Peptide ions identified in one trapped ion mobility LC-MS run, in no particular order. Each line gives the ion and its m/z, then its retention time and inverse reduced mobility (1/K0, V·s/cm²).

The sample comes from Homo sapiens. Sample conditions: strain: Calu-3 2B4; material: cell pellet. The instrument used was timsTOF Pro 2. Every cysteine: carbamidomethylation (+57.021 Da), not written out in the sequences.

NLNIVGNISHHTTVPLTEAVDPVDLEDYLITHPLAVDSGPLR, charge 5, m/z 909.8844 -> 1/K0 1.151, RT 53.0 min
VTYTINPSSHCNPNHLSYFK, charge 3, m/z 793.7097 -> 1/K0 0.951, RT 29.5 min
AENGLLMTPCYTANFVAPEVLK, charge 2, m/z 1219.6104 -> 1/K0 1.325, RT 50.3 min
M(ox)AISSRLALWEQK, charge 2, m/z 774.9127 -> 1/K0 1.086, RT 44.4 min
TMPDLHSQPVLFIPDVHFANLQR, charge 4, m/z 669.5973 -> 1/K0 0.971, RT 47.7 min
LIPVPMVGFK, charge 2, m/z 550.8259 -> 1/K0 0.867, RT 45.3 min
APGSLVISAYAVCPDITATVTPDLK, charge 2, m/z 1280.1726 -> 1/K0 1.334, RT 50.4 min
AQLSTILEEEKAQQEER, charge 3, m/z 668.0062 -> 1/K0 0.912, RT 30.5 min
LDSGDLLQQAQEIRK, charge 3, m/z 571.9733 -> 1/K0 0.831, RT 35.7 min
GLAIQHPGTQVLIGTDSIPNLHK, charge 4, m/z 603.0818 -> 1/K0 0.919, RT 39.0 min
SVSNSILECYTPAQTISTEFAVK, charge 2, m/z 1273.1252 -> 1/K0 1.322, RT 48.0 min
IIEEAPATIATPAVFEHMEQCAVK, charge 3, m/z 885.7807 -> 1/K0 1.139, RT 45.0 min
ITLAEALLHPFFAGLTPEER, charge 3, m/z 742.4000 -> 1/K0 0.928, RT 55.8 min
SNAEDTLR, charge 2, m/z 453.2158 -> 1/K0 0.805, RT 10.5 min
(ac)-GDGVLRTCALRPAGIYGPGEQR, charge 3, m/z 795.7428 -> 1/K0 1.060, RT 37.4 min
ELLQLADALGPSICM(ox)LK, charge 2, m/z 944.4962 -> 1/K0 1.150, RT 50.6 min
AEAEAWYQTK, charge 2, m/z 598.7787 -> 1/K0 0.901, RT 22.5 min
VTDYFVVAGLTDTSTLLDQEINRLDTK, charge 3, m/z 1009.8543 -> 1/K0 1.144, RT 55.1 min
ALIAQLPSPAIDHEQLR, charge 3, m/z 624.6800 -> 1/K0 0.910, RT 39.3 min
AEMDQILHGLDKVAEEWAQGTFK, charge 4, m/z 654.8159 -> 1/K0 0.845, RT 54.3 min
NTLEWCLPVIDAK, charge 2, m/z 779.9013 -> 1/K0 1.049, RT 47.4 min
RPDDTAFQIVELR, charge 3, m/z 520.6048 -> 1/K0 0.773, RT 38.6 min
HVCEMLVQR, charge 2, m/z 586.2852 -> 1/K0 0.891, RT 17.9 min
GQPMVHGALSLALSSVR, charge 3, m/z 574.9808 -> 1/K0 0.883, RT 40.4 min